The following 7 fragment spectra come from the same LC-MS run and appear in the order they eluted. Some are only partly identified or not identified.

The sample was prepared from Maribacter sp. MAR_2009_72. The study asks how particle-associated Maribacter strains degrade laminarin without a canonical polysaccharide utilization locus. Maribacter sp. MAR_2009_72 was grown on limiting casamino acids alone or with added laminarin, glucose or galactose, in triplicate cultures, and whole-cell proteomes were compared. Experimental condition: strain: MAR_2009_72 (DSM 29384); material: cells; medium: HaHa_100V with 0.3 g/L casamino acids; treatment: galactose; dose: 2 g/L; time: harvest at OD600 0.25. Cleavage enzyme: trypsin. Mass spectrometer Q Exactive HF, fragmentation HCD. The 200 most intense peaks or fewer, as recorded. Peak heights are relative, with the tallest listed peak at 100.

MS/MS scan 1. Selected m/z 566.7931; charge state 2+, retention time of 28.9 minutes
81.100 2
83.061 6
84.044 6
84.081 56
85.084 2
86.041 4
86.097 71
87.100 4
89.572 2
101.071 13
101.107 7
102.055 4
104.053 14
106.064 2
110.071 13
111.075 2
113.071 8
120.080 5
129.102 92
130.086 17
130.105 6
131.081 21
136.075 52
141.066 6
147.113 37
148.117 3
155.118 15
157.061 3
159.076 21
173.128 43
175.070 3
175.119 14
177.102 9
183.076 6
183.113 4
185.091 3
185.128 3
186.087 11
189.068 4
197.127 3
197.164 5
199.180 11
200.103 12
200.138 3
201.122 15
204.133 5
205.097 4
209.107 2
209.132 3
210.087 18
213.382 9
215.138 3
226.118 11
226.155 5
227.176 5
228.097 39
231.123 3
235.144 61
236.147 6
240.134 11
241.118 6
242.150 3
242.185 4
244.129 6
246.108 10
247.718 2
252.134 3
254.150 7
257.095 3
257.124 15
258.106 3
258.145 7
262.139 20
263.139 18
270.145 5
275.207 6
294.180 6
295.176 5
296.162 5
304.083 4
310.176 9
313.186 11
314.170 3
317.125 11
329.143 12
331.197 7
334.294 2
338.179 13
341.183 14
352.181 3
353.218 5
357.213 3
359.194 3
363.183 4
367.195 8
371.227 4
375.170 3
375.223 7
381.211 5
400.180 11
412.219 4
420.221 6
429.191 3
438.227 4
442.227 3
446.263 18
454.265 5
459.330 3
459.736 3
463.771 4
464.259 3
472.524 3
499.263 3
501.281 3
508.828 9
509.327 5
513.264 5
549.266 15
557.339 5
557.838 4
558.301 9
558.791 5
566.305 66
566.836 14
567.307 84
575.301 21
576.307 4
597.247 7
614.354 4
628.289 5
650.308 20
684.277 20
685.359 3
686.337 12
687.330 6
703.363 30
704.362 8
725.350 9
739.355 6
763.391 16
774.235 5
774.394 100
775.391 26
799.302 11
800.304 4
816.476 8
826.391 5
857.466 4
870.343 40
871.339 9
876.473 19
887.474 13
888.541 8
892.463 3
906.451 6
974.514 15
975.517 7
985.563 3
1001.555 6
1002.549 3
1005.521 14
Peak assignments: 84.04: Imm-Q-NH3, 84.08: Imm-K-NH3, 85.08: Imm-K-NH3 M+1, 86.10: Imm-L/I, 87.10: Imm-L/I M+1, 101.07: Imm-Q, 101.11: Imm-K, 129.10: y1-H2O, 130.09: y1-NH3, 130.11: y1-H2O M+1, 131.08: a2, 141.07: b2-H2O, 147.11: y1, 148.12: y1 M+1, 159.08: b2, 228.10: b3-H2O, 244.13: y2-H2O, 246.11: b3, 262.14: y2, 313.19: internal-IAQ, 314.17: internal-Q(deam)AI, 329.14: internal-AQQ(deam), 331.20: a4, 341.18: b4-H2O, 352.18: y6²⁺, 357.21: y3-H2O, 359.19: b4, 375.22: y3, 400.18: internal-AQQ(deam)A, 412.22: b5-H2O, 442.23: internal-IAQQ(deam), 446.26: y4, 575.30: y5, 576.31: y5 M+1, 686.34: y6-NH3, 687.33: b7, 703.36: y6, 704.36: y6 M+1, 774.39: y7, 775.39: y7 M+1, 887.47: y8, 974.51: y9, 975.52: y9 M+1
Matches:
* ASSIAQQ(deam)AIDK (confidence 50%)
* ASSIAQQ(deam)ALDK (confidence 50%)
Mass alone cannot separate the I and L versions.

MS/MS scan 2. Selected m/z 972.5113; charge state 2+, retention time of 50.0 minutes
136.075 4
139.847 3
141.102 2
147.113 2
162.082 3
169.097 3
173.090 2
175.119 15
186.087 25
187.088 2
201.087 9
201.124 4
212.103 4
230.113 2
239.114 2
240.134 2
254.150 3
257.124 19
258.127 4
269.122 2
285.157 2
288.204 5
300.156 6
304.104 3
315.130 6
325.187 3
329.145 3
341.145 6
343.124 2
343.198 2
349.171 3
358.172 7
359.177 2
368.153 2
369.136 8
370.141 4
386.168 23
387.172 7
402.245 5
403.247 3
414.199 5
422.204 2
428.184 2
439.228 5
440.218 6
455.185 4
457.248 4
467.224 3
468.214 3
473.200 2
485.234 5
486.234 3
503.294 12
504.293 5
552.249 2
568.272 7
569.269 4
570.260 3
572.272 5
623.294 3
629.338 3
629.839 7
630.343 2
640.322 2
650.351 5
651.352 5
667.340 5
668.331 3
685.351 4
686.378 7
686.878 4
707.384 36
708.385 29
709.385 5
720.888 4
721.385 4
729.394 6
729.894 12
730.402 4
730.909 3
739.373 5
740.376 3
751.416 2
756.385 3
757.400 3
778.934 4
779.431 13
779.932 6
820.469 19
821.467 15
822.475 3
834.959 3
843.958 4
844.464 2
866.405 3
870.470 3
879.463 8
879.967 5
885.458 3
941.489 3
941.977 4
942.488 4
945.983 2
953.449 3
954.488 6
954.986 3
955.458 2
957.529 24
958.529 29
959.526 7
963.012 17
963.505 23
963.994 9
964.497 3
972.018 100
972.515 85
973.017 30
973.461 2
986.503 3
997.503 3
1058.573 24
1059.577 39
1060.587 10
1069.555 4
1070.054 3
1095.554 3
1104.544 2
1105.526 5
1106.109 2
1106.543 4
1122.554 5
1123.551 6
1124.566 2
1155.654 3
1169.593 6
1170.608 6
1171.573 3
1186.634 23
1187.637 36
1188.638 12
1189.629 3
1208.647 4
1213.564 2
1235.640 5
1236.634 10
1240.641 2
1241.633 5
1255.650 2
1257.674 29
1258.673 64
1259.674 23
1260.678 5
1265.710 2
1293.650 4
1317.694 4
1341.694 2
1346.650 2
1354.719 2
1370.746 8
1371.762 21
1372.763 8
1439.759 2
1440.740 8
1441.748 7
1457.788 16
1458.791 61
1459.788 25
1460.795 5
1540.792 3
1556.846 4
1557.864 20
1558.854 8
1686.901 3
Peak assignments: 173.09: internal-AE-CO, 175.12: y1, 186.09: b2, 187.09: b2 M+1, 201.09: internal-AE, 201.12: internal-SL, 212.10: internal-QT-H2O, 230.11: internal-QT, 239.11: b3-H2O, 257.12: b3, 258.13: b3 M+1, 288.20: y2, 300.16: internal-AEV, 315.13: internal-NAE, 358.17: a4, 359.18: a4 M+1, 368.15: b4-H2O, 369.14: b4-NH3, 370.14: b4-NH3 M+1, 386.17: b4, 387.17: b4 M+1, 402.25: y3, 414.20: internal-NAEV, 467.22: b5-H2O, 468.21: b5-NH3, 485.23: b5, 486.23: b5 M+1, 503.29: y4, 504.29: y4 M+1, 572.27: b6, 629.34: y11²⁺, 629.84: y11²⁺ M+1, 630.34: y11²⁺ M+2, 667.34: b7-H2O, 668.33: b7-NH3, 685.35: b7, 707.38: y6, 708.39: y6 M+1, 709.39: y6 M+2, 720.89: y13-NH3²⁺, 721.39: y13-NH3²⁺ M+1, 729.39: y13²⁺, 729.89: y13²⁺ M+1, 730.40: y13²⁺ M+2, 730.91: y13²⁺ M+3, 756.39: b8, 778.93: y14²⁺, 779.43: y14²⁺ M+1, 779.93: y14²⁺ M+2, 820.47: y7, 821.47: y7 M+1, 822.48: y7 M+2, 957.53: y8, 958.53: y8 M+1, 959.53: y8 M+2, 1058.57: y9, 1059.58: y9 M+1, 1060.59: y9 M+2, 1104.54: b11-H2O, 1105.53: b11-NH3, 1122.55: b11, 1123.55: b11 M+1, 1186.63: y10, 1187.64: y10 M+1, 1188.64: y10 M+2, 1235.64: b12, 1236.63: b12 M+1, 1240.64: y11-NH3, 1257.67: y11, 1258.67: y11 M+1, 1259.67: y11 M+2, 1260.68: y11 M+3, 1370.75: y12, 1457.79: y13, 1458.79: y13 M+1, 1459.79: y13 M+2, 1460.80: y13 M+3, 1540.79: b15, 1556.85: y14
Matches:
* ANAEVSLAQTHLGFTNIR at M+2 (confidence 80%)
* ANAEVSLAQ(deam)THLGFTNIR at M+1 (confidence 15%)
The extra dalton could be deamidation or an isotope peak.
From protein: Membrane fusion protein, multidrug efflux system (SAMN05192540_0977, A0A1H4KM39); Residues: 139-156

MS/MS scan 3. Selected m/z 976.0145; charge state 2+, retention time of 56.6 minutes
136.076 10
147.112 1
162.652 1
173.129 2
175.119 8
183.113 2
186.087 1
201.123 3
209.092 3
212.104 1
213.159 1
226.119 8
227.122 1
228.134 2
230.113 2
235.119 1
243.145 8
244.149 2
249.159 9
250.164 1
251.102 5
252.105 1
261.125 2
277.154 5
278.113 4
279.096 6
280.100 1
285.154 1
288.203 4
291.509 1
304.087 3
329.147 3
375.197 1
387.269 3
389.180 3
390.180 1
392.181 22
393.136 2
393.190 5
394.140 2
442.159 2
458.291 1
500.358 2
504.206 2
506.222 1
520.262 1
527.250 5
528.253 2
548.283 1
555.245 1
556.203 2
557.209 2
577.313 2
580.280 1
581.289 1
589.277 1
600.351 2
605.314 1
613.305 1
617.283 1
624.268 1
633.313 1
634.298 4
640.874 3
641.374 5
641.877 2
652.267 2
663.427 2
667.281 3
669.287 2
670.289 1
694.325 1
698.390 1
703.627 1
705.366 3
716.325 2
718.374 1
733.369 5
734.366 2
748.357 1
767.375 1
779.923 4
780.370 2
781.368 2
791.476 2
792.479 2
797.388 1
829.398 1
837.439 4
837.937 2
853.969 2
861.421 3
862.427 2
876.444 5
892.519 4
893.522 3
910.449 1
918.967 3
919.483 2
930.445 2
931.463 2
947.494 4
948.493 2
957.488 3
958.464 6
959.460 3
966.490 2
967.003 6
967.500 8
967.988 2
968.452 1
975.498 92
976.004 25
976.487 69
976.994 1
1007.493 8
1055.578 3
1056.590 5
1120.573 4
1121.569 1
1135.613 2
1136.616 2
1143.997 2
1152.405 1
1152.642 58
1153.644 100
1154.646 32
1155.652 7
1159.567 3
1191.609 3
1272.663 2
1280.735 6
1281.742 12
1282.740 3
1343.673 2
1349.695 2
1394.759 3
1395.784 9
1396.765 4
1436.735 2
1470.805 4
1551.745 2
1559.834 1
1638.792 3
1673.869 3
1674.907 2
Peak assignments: 136.08: Imm-Y, 175.12: y1, 249.16: a2, 250.16: a2 M+1, 277.15: b2, 288.20: y2, 387.27: y3, 392.18: b3, 442.16: internal-YDY, 500.36: y4, 527.25: a4, 528.25: a4 M+1, 555.25: b4, 556.20: internal-YDYN, 557.21: internal-YDYN M+1, 640.87: y10²⁺, 641.37: y10²⁺ M+1, 641.88: y10²⁺ M+2, 652.27: b5-NH3, 663.43: y5, 669.29: b5, 670.29: b5 M+1, 716.33: b11-H2O²⁺, 791.48: y6, 792.48: y6 M+1, 797.39: b6, 892.52: y7, 893.52: y7 M+1, 966.49: precursor-NH3²⁺, 1055.58: y8, 1056.59: y8 M+1, 1135.61: y9-NH3, 1136.62: y9-NH3 M+1, 1152.64: y9, 1153.64: y9 M+1, 1154.65: y9 M+2, 1155.65: y9 M+3, 1280.74: y10, 1281.74: y10 M+1, 1282.74: y10 M+2, 1394.76: y11
Matches:
* IYDYNKPYTQYLVLR at M+2 (confidence 55%)
* IYDYN(deam)KPYTQYLVLR at M+1 (confidence 45%)
The extra dalton could be deamidation or an isotope peak.

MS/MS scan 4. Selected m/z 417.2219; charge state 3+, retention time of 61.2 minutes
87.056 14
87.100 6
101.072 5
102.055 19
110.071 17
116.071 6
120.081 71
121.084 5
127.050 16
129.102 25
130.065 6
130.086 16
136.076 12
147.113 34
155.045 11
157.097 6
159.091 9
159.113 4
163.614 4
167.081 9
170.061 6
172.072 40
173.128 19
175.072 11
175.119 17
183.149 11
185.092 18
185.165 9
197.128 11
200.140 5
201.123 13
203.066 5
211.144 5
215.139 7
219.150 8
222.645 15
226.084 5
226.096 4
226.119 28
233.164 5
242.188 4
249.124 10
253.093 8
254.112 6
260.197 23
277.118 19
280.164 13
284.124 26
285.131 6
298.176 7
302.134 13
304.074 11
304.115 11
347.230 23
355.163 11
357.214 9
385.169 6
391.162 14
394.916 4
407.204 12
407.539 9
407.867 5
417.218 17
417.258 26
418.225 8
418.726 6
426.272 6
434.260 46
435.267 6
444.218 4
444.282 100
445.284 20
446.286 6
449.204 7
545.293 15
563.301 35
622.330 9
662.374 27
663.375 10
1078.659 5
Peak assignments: 87.06: Imm-N, 102.06: Imm-E, 120.08: Imm-F, 121.08: Imm-F M+1, 129.10: y1-H2O, 130.09: y1-NH3, 147.11: y1, 175.07: a2, 203.07: b2, 222.65: y4²⁺, 242.19: y2-H2O, 260.20: y2, 280.16: internal-IPS-H2O, 284.12: b3-H2O, 298.18: internal-IPS, 302.13: b3, 347.23: y3, 391.16: internal-FEN, 426.27: y4-H2O, 444.28: y4, 445.28: y4 M+1, 446.29: y4 M+2, 449.20: b4
Matches:
* DSVFENIPSIK at M+1 (confidence 99%)
Explained intensity: 42%; Residues the ladder does not order: D1-S2, E5-I7

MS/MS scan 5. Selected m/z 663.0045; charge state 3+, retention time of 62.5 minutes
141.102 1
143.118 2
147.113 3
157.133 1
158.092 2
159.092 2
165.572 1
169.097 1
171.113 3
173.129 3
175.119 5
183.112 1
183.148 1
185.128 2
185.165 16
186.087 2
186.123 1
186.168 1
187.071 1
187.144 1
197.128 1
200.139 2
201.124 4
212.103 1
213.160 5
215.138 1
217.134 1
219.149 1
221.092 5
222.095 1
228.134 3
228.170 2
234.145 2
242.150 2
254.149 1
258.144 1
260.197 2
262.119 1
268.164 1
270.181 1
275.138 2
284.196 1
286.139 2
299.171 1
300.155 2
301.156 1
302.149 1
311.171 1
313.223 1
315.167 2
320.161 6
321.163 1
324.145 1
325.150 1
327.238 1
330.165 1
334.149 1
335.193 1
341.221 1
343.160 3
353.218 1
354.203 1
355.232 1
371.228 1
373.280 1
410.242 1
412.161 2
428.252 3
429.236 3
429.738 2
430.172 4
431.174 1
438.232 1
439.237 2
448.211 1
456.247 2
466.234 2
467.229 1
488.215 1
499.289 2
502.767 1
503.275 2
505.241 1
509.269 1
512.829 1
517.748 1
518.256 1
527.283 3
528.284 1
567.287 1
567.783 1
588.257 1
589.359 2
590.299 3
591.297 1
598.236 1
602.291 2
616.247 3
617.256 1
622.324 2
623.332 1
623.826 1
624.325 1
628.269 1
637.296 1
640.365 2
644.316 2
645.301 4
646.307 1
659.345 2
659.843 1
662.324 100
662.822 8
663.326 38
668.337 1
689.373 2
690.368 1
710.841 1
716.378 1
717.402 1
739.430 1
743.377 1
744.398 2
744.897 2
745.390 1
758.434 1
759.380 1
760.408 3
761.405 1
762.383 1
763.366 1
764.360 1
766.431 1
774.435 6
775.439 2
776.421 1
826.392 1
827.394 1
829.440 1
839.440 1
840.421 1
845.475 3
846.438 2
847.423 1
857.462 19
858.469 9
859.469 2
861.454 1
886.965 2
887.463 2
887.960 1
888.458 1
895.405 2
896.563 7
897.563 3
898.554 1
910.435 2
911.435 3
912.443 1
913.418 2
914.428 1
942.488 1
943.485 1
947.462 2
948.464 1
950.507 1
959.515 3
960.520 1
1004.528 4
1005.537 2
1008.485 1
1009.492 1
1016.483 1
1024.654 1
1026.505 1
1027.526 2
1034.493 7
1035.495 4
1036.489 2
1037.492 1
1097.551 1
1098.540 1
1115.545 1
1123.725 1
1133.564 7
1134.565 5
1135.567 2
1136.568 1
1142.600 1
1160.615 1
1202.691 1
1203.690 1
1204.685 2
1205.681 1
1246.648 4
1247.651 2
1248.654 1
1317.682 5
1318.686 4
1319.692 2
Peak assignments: 147.11: y1, 159.09: Imm-W, 187.14: y3²⁺, 260.20: y2, 373.28: y3, 412.16: b3-H2O, 430.17: b3, 431.17: b3 M+1, 448.21: b7-H2O²⁺, 588.26: a4, 589.36: y5, 598.24: b4-H2O, 616.25: b4, 617.26: b4 M+1, 774.44: y7, 775.44: y7 M+1, 826.39: b6, 827.39: b6 M+1, 845.48: y8, 895.41: b7-H2O, 911.44: b16-NH3²⁺, 913.42: b7, 914.43: b7 M+1, 942.49: y9-NH3, 943.49: y9-NH3 M+1, 959.52: y9, 960.52: y9 M+1, 1008.49: b8-H2O, 1009.49: b8-H2O M+1, 1026.51: b8, 1142.60: y11-NH3
Matches:
* EYHWPLSLNAGQSEILK at M+2 (confidence 60%)
* EYHWPLSLN(deam)AGQSEILK at M+1 (confidence 30%)
The extra dalton could be deamidation or an isotope peak.

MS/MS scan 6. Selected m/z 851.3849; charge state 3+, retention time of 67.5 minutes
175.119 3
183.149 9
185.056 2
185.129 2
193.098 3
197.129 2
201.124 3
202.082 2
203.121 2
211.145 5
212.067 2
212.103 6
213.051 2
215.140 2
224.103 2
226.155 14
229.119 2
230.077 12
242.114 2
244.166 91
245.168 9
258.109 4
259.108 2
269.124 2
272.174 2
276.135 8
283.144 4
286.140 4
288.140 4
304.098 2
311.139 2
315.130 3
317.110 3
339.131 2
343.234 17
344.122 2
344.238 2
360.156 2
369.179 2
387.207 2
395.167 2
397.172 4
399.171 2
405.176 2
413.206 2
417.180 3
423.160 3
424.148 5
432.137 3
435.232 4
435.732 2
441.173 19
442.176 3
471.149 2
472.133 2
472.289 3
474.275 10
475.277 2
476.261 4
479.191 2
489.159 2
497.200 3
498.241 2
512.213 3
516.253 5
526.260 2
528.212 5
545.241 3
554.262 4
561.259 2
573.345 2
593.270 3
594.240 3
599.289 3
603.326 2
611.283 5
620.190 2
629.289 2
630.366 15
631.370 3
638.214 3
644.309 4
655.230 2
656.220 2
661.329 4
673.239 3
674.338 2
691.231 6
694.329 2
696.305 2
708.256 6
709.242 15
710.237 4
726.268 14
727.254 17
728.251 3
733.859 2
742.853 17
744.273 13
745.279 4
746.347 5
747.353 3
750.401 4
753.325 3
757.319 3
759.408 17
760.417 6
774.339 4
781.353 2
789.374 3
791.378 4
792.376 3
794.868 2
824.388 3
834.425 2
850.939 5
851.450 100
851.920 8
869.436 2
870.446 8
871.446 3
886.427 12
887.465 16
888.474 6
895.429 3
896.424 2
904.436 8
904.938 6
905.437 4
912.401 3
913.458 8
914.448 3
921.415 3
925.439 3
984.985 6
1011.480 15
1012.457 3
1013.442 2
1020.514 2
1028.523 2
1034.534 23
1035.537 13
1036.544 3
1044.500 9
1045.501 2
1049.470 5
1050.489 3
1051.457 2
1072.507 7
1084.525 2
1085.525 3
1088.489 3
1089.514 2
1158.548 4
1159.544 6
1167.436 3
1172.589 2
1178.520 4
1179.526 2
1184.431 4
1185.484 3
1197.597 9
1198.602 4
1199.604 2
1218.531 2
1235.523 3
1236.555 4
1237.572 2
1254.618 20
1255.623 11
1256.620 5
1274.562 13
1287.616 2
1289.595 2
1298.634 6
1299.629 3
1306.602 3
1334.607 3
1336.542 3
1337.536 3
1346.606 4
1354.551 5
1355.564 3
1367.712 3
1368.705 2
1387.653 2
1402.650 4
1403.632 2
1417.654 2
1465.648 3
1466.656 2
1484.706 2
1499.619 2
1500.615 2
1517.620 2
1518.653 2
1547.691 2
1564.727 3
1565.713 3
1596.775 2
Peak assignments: 197.13: internal-VP, 201.12: internal-DL-CO, 202.08: a2, 212.07: b2-H2O, 212.10: internal-PN, 213.05: b2-NH3, 224.10: internal-GPS-H2O, 226.16: y2-H2O, 229.12: internal-DL, 230.08: b2, 242.11: internal-GPS, 244.17: y2, 245.17: y2 M+1, 258.11: internal-QE, 269.12: internal-PNG, 276.14: internal-FQ, 283.14: internal-YF-CO, 286.14: internal-GDL, 288.14: internal-GVM, 311.14: internal-YF, 315.13: internal-QEG, 317.11: b3, 343.23: y3, 344.12: internal-NGGD, 344.24: y3 M+1, 387.21: internal-GVMV, 405.18: internal-FQE, 417.18: internal-EGVM, 432.14: b4, 435.23: y8-H2O²⁺, 435.73: y8-H2O²⁺ M+1, 441.17: internal-PNGGD, 442.18: internal-PNGGD M+1, 471.15: b5-H2O, 472.13: b5-NH3, 474.28: y4, 475.28: y4 M+1, 489.16: b5, 573.35: y5, 630.37: y6, 631.37: y6 M+1, 655.23: b7-H2O, 656.22: b7-NH3, 673.24: b7, 726.27: b8-H2O, 727.25: b8-NH3, 728.25: b8-NH3 M+1, 744.27: b8, 745.28: b8 M+1, 759.41: y7, 760.42: y7 M+1, 870.45: y8-NH3, 871.45: y8-NH3 M+1, 887.47: y8, 888.47: y8 M+1, 895.43: y17-H2O²⁺, 904.44: y17²⁺, 904.94: y17²⁺ M+1, 905.44: y17²⁺ M+2, 1034.53: y9, 1035.54: y9 M+1, 1036.54: y9 M+2, 1197.60: y10, 1198.60: y10 M+1, 1199.60: y10 M+2, 1254.62: y11, 1255.62: y11 M+1, 1256.62: y11 M+2, 1336.54: b15-H2O, 1337.54: b15-H2O M+1, 1354.55: b15, 1355.56: b15 M+1, 1367.71: y12, 1368.71: y12 M+1, 1517.62: b16, 1596.78: y15
Matches:
* DNSDGPSAPNGGDLGYFQEGVMVPK at M+1 (confidence 99%)
Explained intensity: 49%; Residues the ladder does not order: D1-N2, P6-S7, P9-N10, G11-D13, P24-K25

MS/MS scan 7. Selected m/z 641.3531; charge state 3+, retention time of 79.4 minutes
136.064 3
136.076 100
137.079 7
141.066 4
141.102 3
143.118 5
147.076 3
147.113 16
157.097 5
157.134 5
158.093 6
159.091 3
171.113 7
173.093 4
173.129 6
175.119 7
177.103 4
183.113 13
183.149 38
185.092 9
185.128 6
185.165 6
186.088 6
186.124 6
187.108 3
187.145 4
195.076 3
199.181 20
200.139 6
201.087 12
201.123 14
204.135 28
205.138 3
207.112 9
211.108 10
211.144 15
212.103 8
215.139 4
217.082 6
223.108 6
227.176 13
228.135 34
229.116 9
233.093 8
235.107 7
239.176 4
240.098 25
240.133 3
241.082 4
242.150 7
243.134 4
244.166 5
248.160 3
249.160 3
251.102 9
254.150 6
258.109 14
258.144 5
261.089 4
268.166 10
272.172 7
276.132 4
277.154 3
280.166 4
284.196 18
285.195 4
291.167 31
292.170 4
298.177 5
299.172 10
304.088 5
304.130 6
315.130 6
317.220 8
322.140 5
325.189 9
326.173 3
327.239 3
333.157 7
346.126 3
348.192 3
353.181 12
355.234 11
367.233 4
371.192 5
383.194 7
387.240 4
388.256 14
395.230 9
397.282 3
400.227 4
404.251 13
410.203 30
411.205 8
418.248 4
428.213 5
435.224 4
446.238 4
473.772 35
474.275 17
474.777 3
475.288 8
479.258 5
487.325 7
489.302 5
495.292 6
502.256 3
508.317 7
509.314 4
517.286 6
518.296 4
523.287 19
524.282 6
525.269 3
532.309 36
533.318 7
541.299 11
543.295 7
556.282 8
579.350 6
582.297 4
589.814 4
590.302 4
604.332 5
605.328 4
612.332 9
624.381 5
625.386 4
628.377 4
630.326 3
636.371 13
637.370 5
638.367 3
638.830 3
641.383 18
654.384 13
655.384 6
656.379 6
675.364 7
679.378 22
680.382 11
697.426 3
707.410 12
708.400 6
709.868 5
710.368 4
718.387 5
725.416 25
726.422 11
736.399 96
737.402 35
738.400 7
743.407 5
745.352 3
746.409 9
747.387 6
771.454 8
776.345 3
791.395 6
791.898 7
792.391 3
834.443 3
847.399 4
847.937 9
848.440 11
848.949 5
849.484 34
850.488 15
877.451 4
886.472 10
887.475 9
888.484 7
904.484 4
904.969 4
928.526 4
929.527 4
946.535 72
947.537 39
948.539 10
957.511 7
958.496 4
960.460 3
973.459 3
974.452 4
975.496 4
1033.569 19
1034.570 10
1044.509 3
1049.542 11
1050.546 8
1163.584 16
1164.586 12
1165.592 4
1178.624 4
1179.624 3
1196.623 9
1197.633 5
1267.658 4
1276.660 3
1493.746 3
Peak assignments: 136.08: Imm-Y, 137.08: Imm-Y M+1, 143.12: internal-IG-CO, 147.11: y1, 157.10: internal-SP-CO, 157.13: internal-LA-CO, 171.11: internal-IG, 173.13: internal-LS-CO, 183.11: internal-LS-H2O, 183.15: internal-PL-CO, 185.09: internal-SP, 185.13: internal-LA, 186.12: y2-H2O, 187.11: y2-NH3, 199.18: internal-LL-CO, 201.12: internal-LS, 204.14: y2, 205.14: y2 M+1, 207.11: internal-AY-CO, 211.14: internal-PL, 223.11: internal-YS-CO, 227.18: internal-LL, 233.09: internal-YS-H2O, 235.11: internal-AY, 240.10: b2-H2O, 241.08: b2-NH3, 242.15: internal-QI, 251.10: internal-YS, 258.11: b2, 258.14: y6-NH3²⁺, 268.17: internal-PLG, 276.13: internal-FGA, 280.17: internal-SPL-H2O, 284.20: internal-IGL, 291.17: y3, 292.17: y3 M+1, 298.18: internal-SPL, 299.17: internal-QIG, 304.13: internal-AYS-H2O, 322.14: internal-AYS, 333.16: internal-GFGA, 348.19: internal-LAY, 353.18: b3-H2O, 355.23: internal-GLLA, 371.19: b3, 397.28: internal-IGLL, 404.25: y4, 410.20: b4-H2O, 411.21: b4-H2O M+1, 428.21: b4, 435.22: internal-LAYS, 473.77: y10²⁺, 474.28: y10²⁺ M+1, 474.78: y10²⁺ M+2, 475.29: y5, 517.29: y11²⁺, 523.29: b5-H2O, 532.31: y6, 541.30: b5, 543.30: internal-PLGFGA, 589.81: y12-H2O²⁺, 590.30: y12-NH3²⁺, 636.37: b6-H2O, 637.37: b6-H2O M+1, 654.38: b6, 655.38: b6 M+1, 679.38: y7, 680.38: y7 M+1, 697.43: a7, 707.41: b7-H2O, 708.40: b7-NH3, 718.39: y8-H2O, 725.42: b7, 726.42: b7 M+1, 736.40: y8, 737.40: y8 M+1, 738.40: y8 M+2, 849.48: y9, 850.49: y9 M+1, 928.53: y10-H2O, 929.53: y10-H2O M+1, 946.54: y10, 947.54: y10 M+1, 948.54: y10 M+2, 957.51: b9-H2O, 958.50: b9-NH3, 1033.57: y11, 1034.57: y11 M+1, 1178.62: y12-H2O, 1179.62: y12-H2O M+1, 1196.62: y12, 1197.63: y12 M+1, 1267.66: y13
Matches:
* EQIGLLAYSPLGFGALSGK at M+1 (confidence 99%)
Explained intensity: 67%; Residues the ladder does not order: E1-Q2